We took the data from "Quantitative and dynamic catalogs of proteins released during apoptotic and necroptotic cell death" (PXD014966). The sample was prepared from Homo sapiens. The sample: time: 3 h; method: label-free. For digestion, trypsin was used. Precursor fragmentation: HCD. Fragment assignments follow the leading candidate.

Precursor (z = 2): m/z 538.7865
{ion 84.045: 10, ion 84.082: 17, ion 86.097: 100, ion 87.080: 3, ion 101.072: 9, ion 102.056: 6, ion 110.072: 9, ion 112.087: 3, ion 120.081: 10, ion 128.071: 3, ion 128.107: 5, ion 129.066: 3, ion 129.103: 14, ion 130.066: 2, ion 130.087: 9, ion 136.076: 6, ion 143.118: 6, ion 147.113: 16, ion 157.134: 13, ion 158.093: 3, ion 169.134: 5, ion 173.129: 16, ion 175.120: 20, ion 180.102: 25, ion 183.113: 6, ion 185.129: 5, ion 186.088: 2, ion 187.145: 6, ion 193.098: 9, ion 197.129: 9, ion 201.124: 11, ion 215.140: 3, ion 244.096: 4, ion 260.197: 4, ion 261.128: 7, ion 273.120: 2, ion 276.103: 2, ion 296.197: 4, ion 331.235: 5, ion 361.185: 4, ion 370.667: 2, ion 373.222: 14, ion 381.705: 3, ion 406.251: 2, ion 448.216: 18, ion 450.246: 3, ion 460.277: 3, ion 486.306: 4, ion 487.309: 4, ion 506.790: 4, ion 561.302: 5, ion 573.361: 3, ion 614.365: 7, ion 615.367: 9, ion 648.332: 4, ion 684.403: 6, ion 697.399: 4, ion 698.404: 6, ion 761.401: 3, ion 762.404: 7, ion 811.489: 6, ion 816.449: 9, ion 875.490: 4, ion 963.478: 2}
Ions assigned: [(147.11, "y1+ +K"), (260.20, "y2+ +L"), (331.24, "y3+ +A"), (460.28, "y4+ +E"), (573.36, "y5+ +L"), (816.45, "y7+ +DQ"), (963.48, "y8+ +M(ox)"), (261.13, "b2+ +LM(ox)"), (129.10, "y1-H2O+"), (130.09, "y1-NH3+"), (197.13, "b2-CH4SO+"), (506.79, "p-CH4SO++"), (84.05, "imm E-H2O"), (84.08, "imm K-NH3"), (86.10, "imm L/I"), (101.07, "imm Q"), (102.06, "imm E")]
Likeliest peptide: LM(ox)DQLEALK
Match confidence: secure
Mods: oxidation on M2; Elemental formula: C46H81N11O16S; Protein: Vacuolar protein sorting-associated protein VTA1 homolog (VTA1, Q9NP79); Position in protein: 63-71; Order not fixed by the main ion series: D3-Q4